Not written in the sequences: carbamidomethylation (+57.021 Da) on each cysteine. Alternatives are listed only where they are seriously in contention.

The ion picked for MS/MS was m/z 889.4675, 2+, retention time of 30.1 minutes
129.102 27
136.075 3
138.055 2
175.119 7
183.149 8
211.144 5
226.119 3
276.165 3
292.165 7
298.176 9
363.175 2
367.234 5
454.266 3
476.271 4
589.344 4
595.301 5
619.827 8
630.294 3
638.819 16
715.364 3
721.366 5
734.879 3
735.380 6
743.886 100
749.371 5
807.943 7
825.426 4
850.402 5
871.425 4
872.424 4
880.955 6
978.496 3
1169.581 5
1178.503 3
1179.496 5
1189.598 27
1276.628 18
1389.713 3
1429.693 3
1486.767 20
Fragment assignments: 175.119: y1 | 721.366: y6 | 850.402: y7 | 978.496: y8 | 1189.598: y10 | 595.301: y10²⁺ | 1276.628: y11 | 638.819: y11²⁺ | 1389.713: y12 | 1486.767: y13 | 743.886: y13²⁺ | 292.165: b2 | 734.879: y13-H2O²⁺ | 735.380: y13-NH3²⁺ | 880.955: prec-NH3²⁺ | 183.149: internal PI-CO | 211.144: internal PI | 298.176: internal PIS | 136.075: immonium Y
Best match: YKPISPNKETLNSMR (prob. 0.99)
Molecular formula: C77H128N22O24S; Calculated mass: 1776.9193 Da; Precursor mass error: +0.7 ppm; Intensity explained: 71%; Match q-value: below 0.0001; Protein match: Multifunctional fusion protein (A0A7M7LJ07); Residues: 187-201; Stretches of unproven order: Y1-K2, P6-N7, T10-M14

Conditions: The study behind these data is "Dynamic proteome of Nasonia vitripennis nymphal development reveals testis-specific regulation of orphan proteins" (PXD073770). Taxon: Nasonia vitripennis. The digest was prepared with trypsin. What were the spectra measured on? Q Exactive HF.